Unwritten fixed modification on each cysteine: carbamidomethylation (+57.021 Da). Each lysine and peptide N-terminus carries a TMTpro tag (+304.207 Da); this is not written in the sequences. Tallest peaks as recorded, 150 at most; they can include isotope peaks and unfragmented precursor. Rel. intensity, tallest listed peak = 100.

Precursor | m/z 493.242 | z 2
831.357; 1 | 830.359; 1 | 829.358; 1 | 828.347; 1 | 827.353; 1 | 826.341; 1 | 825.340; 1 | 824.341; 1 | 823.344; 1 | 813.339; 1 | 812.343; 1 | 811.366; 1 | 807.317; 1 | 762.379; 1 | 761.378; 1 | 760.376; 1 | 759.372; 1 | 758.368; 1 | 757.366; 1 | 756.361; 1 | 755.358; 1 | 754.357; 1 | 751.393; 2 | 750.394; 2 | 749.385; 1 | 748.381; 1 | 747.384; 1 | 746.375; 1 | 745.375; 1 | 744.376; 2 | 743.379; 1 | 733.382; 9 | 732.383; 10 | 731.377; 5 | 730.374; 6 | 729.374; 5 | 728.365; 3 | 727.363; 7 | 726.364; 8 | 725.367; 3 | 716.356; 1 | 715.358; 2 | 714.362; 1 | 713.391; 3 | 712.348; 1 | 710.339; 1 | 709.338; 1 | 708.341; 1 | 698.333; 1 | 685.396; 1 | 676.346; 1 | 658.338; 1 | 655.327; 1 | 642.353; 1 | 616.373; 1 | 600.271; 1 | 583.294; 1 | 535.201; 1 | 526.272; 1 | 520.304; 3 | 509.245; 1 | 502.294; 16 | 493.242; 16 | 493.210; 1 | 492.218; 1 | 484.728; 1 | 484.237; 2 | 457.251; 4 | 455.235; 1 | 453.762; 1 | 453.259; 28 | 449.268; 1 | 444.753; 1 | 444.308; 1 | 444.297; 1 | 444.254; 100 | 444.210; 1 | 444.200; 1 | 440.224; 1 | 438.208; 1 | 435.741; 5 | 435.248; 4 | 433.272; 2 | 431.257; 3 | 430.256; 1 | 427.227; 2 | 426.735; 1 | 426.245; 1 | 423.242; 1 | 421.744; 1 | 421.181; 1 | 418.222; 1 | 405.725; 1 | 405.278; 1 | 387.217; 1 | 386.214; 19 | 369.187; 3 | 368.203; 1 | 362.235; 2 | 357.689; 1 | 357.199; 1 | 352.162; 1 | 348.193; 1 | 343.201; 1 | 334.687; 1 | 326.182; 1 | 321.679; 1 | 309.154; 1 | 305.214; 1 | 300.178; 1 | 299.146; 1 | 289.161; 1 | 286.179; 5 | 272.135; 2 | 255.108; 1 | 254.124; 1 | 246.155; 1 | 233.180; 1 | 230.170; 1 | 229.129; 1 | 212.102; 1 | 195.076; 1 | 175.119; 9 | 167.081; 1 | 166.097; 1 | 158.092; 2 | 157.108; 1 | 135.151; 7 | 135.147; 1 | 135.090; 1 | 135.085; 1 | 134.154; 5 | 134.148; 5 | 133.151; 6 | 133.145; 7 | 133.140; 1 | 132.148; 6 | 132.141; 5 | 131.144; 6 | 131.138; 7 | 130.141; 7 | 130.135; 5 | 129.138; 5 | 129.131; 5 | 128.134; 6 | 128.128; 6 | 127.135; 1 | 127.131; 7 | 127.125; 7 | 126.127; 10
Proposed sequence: AGS(+79.97)PGGR
Chance of being right: 60%
Neutral mass: 984.469 Da
Peak identities: 126.127 [reporter] | 127.125 [reporter] | 127.131 [reporter] | 127.135 [reporter] | 128.128 [reporter] | 128.134 [reporter] | 129.131 [reporter] | 129.138 [reporter] | 130.135 [reporter] | 130.141 [reporter] | 131.138 [reporter] | 131.144 [reporter] | 132.141 [reporter] | 132.148 [reporter] | 133.140 [reporter] | 133.145 [reporter] | 133.151 [reporter] | 134.148 [reporter] | 134.154 [reporter] | 135.147 [reporter] | 135.151 [reporter] | 157.108 [y1-H2O] | 158.092 [y1-NH3] | 175.119 [y1] | 212.102 [internal PGG] | 272.135 [y3-NH3] | 289.161 [y3] | 305.214 [cleaved tag] | 368.203 [y4-H2O] | 369.187 [y4-NH3] | 386.214 [y4] | 387.217 [y4+i] | 405.278 [a2] | 433.272 [b2] | 444.254 [parent-H3PO4^2] | 444.753 [parent-H3PO4^2+i] | 455.235 [y5-H3PO4] | 484.237 [parent-H2O^2] | 484.728 [parent-NH3^2] | 493.242 [parent^2] | 502.294 [b3-H3PO4] | 535.201 [y5-H2O] | 600.271 [b3] | 713.391 [b6-H3PO4] | 754.357 [b5] | 811.366 [b6]

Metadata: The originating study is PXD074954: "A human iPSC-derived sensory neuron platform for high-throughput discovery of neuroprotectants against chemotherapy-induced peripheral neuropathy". Sample organism: Homo sapiens. The sample: run type: fraction series; extract: Fe-NTA phosphopeptide enrichment; fraction: 8. Cleaved with trypsin. The spectra come from Orbitrap Ascend, and fragmentation was by HCD.